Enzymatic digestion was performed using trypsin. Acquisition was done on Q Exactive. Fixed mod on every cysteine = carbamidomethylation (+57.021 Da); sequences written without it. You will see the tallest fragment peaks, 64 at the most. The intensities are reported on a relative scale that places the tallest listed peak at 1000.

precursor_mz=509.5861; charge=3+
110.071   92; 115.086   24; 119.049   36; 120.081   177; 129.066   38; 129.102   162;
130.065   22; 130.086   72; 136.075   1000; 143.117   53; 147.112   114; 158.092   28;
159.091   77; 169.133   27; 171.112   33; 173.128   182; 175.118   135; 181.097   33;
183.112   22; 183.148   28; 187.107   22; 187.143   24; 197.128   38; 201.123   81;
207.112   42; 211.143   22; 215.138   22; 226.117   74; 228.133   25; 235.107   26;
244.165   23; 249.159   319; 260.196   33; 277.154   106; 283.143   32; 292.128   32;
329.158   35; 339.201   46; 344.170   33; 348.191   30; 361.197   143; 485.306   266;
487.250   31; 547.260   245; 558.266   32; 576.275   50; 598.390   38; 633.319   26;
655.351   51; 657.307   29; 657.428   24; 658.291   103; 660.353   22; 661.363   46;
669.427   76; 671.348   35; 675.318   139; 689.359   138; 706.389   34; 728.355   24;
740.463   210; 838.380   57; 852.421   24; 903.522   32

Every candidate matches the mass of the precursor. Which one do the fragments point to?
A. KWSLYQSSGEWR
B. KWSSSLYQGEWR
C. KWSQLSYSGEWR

B, namely KWSSSLYQGEWR. Ion matches (b and y): 4 for A, 9 for B and 4 for C.

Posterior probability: 0.99
Labelled peaks: 136.075 (Y immonium) | 158.092 (b2^2) | 159.091 (W immonium) | 173.128 (int SL-CO) | 175.118 (y1) | 183.112 (int SL-H2O) | 201.123 (int SL) | 292.128 (int YQ) | 329.158 (y5-H2O^2) | 344.170 (y2-NH3) | 361.197 (y2) | 547.260 (y4) | 558.266 (b5-H2O) | 576.275 (b5) | 657.307 (y5-H2O) | 658.291 (y5-NH3) | 661.363 (a6) | 671.348 (b6-H2O) | 675.318 (y5) | 689.359 (b6) | 838.380 (y6) | 852.421 (b7)
Probable second peptide in the scan: LYAALPQLK, charge 2, m/z 508.81; its peaks: 147.112 (y1) | 260.196 (y2) | 277.154 (b2) | 348.191 (b3) | 485.306 (y4) | 598.390 (y5) | 669.427 (y6) | 740.463 (y7) | 903.522 (y8)